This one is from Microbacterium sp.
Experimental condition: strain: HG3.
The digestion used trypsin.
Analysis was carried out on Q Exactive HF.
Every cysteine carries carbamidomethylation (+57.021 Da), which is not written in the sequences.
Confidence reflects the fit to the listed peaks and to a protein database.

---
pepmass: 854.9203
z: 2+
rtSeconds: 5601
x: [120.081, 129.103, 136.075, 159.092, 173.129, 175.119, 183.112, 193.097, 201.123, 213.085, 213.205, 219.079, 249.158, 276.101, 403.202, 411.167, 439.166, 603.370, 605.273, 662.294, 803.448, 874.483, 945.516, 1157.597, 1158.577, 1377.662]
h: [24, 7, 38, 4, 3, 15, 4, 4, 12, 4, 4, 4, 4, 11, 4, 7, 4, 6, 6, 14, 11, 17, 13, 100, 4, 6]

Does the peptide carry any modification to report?
The answer is no.

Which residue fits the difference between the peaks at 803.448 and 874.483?
Observed difference: 71.035. Matching residue: alanine (A). Residue mass: 71.037.

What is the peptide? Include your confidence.
ISMGYPDAAAEALMLR - 99%

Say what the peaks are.
136.075 Y immonium, 173.129 a2, 175.119 y1, 183.112 b2-H2O, 201.123 b2, 213.085 int PD, 219.079 int SM, 276.101 int SMG, 439.166 int SMGY, 603.370 y5, 803.448 y7, 874.483 y8, 945.516 y9, 1157.597 y11